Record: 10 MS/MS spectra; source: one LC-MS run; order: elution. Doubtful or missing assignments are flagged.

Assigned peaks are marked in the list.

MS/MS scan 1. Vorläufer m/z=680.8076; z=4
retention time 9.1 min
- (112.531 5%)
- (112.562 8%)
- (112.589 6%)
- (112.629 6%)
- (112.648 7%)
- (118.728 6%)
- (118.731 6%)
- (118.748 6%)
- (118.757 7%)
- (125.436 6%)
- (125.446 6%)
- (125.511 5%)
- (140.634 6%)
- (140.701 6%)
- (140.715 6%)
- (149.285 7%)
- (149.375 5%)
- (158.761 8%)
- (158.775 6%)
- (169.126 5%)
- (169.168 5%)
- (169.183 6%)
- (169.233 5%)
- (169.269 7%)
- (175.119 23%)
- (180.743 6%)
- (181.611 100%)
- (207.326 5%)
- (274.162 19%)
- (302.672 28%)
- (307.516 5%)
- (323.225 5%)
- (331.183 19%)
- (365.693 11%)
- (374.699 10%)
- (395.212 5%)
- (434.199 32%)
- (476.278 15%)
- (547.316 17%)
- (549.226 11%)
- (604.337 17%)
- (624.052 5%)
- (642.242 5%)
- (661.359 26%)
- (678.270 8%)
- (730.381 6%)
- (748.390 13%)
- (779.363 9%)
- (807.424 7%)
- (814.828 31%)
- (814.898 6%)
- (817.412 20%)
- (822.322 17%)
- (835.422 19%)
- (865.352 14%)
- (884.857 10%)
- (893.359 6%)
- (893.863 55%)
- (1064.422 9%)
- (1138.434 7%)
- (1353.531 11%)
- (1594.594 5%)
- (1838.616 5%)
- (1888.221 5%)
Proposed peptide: not identified

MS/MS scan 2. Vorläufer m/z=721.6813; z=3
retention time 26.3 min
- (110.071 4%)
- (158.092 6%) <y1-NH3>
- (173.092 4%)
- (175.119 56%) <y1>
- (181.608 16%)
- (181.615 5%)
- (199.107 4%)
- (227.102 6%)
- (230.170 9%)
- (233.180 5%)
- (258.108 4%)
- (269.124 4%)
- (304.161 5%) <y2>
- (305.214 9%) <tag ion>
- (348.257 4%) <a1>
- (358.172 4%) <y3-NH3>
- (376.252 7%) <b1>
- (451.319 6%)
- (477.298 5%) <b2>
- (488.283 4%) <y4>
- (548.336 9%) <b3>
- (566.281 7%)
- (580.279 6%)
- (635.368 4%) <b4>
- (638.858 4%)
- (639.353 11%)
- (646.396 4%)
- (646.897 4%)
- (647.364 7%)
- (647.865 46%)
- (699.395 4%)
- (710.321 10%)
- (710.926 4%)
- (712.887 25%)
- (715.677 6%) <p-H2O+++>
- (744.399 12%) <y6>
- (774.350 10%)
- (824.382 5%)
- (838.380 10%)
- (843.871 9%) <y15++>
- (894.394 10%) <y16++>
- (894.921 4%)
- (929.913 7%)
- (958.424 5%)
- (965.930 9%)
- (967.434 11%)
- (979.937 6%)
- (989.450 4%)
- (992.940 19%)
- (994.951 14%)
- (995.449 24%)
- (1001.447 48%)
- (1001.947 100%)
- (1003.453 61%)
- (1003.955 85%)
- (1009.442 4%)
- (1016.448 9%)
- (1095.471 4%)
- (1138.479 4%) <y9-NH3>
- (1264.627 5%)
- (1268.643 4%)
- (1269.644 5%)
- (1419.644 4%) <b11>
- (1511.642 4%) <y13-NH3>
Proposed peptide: (tmtpro)-ATASSSAQEMEQQLAER plus a sodium ion in place of a proton (+21.982 Da), site not determined
Confidence: probable

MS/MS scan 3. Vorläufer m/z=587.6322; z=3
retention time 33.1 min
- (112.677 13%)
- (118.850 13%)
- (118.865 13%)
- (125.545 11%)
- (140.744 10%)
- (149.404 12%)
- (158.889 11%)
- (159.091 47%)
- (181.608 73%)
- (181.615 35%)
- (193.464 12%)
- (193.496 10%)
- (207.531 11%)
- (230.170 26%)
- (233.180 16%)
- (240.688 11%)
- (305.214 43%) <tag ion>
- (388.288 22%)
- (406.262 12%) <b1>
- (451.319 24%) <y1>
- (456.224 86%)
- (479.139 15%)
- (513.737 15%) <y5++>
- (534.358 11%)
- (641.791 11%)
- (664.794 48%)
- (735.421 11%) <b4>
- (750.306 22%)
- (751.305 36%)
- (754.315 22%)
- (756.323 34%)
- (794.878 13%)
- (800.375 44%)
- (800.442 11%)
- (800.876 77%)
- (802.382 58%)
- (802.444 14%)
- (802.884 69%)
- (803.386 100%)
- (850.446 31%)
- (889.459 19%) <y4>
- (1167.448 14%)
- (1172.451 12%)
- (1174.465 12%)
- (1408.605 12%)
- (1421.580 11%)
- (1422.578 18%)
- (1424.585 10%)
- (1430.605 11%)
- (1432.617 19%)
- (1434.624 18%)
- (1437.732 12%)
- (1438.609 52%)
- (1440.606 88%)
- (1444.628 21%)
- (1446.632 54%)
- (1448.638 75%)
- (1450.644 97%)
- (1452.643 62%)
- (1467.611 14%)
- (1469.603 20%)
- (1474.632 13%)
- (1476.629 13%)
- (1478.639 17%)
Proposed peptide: (tmtpro)-TTVEDFC(cam)MK(tmtpro), carrying a sodium ion in place of a proton (+21.982 Da) at an undetermined site
Confidence: unlikely

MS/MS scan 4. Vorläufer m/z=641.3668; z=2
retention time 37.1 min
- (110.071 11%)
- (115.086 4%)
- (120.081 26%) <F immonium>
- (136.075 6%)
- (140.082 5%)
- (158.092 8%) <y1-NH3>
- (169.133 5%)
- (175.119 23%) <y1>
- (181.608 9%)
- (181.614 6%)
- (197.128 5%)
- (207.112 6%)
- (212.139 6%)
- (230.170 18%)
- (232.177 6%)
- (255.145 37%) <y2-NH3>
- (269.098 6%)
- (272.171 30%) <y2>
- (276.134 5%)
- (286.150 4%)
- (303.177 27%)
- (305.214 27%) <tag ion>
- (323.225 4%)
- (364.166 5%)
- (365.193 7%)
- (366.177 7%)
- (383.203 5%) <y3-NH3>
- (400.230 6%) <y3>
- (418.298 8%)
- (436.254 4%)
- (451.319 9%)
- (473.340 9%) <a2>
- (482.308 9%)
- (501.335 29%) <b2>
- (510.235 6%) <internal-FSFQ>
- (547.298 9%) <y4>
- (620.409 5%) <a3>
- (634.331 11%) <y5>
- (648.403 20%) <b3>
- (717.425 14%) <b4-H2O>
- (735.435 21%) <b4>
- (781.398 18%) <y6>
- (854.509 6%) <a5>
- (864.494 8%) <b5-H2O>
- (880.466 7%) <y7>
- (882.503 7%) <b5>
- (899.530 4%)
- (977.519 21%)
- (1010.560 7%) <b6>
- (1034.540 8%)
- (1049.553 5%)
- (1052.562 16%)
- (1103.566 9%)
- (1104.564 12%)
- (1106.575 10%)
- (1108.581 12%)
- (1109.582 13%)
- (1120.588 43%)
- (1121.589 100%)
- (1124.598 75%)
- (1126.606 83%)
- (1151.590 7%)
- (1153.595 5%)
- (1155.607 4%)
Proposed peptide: (tmtpro)-PVFSFQPR
Confidence: confident

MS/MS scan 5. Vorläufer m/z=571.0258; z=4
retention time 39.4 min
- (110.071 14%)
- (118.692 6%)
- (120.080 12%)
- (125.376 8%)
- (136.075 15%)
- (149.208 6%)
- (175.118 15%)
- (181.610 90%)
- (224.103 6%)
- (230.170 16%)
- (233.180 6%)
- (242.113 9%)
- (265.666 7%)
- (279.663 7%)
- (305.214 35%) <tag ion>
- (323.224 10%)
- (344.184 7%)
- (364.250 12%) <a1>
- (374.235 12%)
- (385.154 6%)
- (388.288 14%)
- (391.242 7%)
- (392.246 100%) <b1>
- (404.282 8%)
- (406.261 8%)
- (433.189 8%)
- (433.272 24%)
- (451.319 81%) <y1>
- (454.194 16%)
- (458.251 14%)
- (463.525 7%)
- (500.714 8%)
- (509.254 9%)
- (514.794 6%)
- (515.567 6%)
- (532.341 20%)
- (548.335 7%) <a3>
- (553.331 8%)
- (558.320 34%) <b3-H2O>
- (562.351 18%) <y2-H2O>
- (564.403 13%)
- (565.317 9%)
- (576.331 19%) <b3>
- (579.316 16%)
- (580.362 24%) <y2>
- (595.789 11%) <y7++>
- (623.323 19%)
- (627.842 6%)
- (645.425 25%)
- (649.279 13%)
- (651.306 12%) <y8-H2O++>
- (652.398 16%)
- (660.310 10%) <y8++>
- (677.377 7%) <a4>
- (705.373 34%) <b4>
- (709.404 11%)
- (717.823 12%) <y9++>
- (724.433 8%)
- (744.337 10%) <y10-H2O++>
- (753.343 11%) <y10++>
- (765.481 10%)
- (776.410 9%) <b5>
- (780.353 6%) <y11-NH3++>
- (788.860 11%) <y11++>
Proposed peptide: (tmtpro)-SPSEAADEVC(cam)ALEEK(tmtpro) and a calcium ion in place of two protons (+37.947 Da), position not fixed by the fragments
Confidence: probable

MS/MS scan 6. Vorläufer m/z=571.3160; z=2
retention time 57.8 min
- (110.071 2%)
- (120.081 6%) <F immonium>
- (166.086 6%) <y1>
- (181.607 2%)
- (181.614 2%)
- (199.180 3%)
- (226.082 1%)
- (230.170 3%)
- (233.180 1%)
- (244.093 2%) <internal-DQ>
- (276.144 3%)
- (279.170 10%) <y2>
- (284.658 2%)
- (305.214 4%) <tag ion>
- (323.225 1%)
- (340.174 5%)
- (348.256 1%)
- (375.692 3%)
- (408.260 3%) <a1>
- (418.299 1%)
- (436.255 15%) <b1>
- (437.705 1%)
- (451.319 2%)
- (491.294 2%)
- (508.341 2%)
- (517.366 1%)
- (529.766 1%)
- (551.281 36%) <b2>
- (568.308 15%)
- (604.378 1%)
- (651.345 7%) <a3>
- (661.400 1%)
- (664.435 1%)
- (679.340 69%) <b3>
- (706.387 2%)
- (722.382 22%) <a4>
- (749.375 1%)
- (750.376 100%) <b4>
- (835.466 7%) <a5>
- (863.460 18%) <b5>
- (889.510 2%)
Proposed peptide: (tmtpro)-MDQAIIF
Confidence: confident

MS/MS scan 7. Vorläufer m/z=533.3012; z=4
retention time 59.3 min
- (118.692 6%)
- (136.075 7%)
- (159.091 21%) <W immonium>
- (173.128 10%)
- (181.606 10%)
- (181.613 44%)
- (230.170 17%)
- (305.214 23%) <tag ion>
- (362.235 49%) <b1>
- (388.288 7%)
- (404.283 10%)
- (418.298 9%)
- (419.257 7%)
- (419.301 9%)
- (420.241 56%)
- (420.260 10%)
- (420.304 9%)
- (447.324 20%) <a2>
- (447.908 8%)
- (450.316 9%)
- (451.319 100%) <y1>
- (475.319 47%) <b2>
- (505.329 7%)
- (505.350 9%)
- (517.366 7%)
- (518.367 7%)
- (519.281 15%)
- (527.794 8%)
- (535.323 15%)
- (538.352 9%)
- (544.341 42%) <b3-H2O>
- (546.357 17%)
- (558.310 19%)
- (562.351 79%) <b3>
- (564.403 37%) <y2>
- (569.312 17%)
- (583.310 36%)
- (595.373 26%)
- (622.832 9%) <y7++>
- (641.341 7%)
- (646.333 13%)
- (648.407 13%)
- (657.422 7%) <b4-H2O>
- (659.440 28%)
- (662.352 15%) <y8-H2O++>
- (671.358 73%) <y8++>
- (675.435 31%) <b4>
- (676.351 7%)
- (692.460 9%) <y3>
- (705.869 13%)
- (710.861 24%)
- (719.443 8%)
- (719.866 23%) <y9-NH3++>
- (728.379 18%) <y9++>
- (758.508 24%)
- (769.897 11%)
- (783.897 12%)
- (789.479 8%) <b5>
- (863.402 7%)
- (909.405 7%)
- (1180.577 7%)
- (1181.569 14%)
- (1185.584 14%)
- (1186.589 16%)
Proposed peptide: (tmtpro)-GISLNPEQWSQLK(tmtpro) and a sodium ion in place of a proton (+21.982 Da), position not fixed by the fragments
Confidence: probable

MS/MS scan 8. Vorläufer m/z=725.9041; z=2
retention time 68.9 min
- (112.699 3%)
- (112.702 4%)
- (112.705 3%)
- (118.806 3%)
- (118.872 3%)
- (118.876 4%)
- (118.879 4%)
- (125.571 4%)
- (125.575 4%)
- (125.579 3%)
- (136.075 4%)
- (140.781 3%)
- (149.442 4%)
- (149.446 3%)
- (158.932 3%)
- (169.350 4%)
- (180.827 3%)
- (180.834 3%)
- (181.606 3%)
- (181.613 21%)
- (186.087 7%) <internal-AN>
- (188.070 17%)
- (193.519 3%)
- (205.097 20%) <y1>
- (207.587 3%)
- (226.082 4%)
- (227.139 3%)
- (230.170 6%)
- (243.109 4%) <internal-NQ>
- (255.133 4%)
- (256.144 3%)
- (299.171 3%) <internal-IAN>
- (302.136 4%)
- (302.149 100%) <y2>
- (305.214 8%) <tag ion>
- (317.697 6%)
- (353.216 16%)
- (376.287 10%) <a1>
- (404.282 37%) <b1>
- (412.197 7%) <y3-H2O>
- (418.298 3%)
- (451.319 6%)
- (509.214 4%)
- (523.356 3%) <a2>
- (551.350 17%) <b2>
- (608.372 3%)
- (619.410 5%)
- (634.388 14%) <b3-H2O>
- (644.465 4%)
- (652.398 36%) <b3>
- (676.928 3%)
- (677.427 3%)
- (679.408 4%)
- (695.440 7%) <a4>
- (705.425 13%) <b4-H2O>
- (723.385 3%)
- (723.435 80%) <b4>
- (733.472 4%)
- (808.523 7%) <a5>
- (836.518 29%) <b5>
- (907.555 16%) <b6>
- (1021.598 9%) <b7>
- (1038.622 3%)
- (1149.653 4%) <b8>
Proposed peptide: (tmtpro)-VFTAIANQPW
Confidence: confident

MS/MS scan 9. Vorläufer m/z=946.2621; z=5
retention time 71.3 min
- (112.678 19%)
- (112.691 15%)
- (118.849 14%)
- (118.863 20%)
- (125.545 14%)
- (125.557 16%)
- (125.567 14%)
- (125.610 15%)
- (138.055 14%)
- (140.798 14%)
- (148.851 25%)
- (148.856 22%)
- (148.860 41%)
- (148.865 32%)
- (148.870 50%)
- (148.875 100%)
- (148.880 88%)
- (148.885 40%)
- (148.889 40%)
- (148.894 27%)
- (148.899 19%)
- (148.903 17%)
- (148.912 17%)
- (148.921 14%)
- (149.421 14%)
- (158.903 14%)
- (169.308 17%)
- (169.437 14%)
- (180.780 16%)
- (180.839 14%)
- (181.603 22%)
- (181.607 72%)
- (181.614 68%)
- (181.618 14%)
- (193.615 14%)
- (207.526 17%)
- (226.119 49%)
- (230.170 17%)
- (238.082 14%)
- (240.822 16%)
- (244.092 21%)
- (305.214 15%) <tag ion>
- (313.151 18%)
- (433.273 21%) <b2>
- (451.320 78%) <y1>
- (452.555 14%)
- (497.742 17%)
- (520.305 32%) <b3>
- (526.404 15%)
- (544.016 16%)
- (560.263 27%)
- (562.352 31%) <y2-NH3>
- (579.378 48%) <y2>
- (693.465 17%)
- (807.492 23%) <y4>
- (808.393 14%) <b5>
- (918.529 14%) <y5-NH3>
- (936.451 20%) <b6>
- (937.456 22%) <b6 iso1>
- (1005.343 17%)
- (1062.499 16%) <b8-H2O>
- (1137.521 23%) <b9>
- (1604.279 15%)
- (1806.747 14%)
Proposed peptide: (tmtpro)-AGSC(cam)QQGSGPAASAATASPQLSSEIENLMSQGYSYQDIQK(tmtpro) at M+1
Confidence: unlikely
Runners-up: (tmtpro)-AGSC(cam)QQGSGPAASAATASPQLSSEIEN(deam)LMSQGYSYQDIQK(tmtpro) (unlikely)

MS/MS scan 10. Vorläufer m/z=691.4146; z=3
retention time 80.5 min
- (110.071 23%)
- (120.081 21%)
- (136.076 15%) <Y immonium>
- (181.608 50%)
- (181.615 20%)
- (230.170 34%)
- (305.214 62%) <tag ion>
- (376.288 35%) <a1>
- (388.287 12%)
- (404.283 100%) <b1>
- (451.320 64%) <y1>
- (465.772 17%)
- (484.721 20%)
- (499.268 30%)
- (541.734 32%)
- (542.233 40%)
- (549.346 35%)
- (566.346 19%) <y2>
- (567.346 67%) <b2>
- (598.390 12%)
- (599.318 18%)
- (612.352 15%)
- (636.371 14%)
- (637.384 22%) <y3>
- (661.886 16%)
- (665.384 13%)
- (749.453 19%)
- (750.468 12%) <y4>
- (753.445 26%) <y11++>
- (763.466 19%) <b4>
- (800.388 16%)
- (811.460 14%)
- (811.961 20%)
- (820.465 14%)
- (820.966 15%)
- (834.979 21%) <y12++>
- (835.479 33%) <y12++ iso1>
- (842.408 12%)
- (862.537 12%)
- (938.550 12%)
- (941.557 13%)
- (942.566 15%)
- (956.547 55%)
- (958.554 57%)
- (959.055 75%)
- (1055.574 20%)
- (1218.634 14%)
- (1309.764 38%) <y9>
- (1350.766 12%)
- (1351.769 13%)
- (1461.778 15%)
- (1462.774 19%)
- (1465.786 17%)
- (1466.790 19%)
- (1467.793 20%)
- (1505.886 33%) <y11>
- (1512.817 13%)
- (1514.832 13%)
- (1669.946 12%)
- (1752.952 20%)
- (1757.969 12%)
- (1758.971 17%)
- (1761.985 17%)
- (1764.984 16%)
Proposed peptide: (tmtpro)-VYPVPDLLVIADK(tmtpro) and a sodium ion in place of a proton (+21.982 Da), position not fixed by the fragments
Confidence: probable

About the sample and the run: organism=Homo sapiens. The sample: material: Merkel cell carcinoma cells. Cleavage enzyme: trypsin. Instrument and fragmentation method: Orbitrap Eclipse, HCD.